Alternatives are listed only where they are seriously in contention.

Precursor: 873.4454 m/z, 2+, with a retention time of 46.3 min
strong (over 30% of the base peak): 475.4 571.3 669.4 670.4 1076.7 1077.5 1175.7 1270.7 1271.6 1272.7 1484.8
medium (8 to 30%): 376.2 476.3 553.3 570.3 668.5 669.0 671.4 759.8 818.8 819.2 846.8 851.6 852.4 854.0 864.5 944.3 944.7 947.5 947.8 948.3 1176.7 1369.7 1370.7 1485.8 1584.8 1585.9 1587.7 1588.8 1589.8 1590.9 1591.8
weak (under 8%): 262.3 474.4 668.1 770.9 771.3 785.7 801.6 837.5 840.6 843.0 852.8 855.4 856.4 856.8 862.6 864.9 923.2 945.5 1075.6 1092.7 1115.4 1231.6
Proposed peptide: (+304.21)-AVPTQC(+57.02)DVPPN(+0.98)SR [99%]
Molecular formula: C67[13C]7H121N19[15N]2O25S | Calculated mass: 1744.8739 Da | Mass error: +1.4 ppm | Backbone bonds with an ion: 8 of 12 | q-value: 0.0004 | Protein: Lysosomal alpha-glucosidase (GAA, F7AD90) | Location: 77-89 | Order not fixed by the main ion series: P3-Q5, C6-D7, S12-R13
What each peak is: 1271.6 = y11 | 1076.7 = b7 | 1175.7 = b8 | 1484.8 = b11 | 670.4 = y6 | 475.4 = b2 | 571.3 = y5 | 1077.5 = b7 iso1 | 1176.7 = b8 iso1 | 376.2 = b1 | 1370.7 = y12 | 864.5 = p-H2O++ | 1485.8 = b11 iso1 | 671.4 = y6 iso1 | 476.3 = b2 iso1 | 553.3 = y5-H2O | 1369.7 = b10 | 474.4 = y4 | 801.6 = b5 | 262.3 = y2

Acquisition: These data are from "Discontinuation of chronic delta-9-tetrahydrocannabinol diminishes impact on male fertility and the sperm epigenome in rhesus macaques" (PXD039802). Species of origin: Macaca mulatta. Recorded for this sample: run type: fraction series; material: seminal fluid; mixed conditions: pre-THC, moderate THC, heavy THC and post-discontinuation samples plus pooled reference. The protease here was trypsin. Instrument = Orbitrap Fusion. MS2 resolution: low (0.5 m/z tolerance).